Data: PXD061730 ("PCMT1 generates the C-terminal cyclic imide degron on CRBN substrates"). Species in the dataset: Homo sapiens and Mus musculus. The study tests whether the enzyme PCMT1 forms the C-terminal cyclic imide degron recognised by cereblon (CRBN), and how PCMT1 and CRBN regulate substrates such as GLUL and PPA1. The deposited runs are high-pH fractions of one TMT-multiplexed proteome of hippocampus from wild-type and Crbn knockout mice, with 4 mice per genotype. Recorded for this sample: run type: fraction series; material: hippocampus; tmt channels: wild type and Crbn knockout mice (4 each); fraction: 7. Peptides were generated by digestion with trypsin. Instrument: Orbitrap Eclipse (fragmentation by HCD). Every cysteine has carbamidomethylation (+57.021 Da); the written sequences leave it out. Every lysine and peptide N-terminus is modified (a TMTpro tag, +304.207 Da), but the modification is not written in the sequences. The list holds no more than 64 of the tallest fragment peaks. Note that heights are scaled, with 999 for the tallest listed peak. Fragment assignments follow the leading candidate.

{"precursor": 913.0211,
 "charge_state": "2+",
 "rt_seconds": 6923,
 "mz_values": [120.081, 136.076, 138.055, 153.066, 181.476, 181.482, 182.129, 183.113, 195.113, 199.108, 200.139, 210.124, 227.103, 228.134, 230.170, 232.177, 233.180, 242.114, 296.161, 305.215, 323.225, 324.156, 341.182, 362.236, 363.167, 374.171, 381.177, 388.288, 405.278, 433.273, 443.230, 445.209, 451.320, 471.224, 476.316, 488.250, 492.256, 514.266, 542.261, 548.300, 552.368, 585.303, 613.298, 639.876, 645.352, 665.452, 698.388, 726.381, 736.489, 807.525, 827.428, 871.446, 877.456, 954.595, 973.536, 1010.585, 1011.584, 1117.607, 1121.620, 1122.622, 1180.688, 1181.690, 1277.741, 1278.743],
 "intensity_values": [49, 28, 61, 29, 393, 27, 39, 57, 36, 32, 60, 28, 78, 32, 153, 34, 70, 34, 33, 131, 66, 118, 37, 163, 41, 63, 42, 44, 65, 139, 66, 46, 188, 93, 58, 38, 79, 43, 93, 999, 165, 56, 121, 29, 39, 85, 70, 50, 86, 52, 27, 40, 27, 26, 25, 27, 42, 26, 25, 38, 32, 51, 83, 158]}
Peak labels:
y1 +K: 451.320
y2 +T: 552.368
y3 +L: 665.452
y4 +A: 736.489
y5 +A: 807.525
y6 +F: 954.595
y8 +PE: 1180.688
y9 +P: 1277.741
b1 +G: 362.236
b2 +A: 433.273
b3 +D: 548.300
b4 +P: 645.352
b6 +PE: 871.446
a2: 405.278
internal-PP: 195.113
internal-PE-CO: 199.108
internal-PE: 227.103
internal-PPE: 324.156
internal-PEF: 374.171
internal-ADPP: 381.177
internal-PEFA: 445.209
internal-PPEF: 471.224
internal-PPEFA: 542.261
internal-PPEFAA: 613.298
imm(F): 120.081
cleaved tag: 305.215
Candidate sequences: {"GADPPEFAALTK": "firm, 99%"}
Mass error: -0.1 ppm
Bonds covered: 10 of 11
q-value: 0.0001
Measured neutral mass: 1824.028 Da
Stretches of unproven order: P5-E6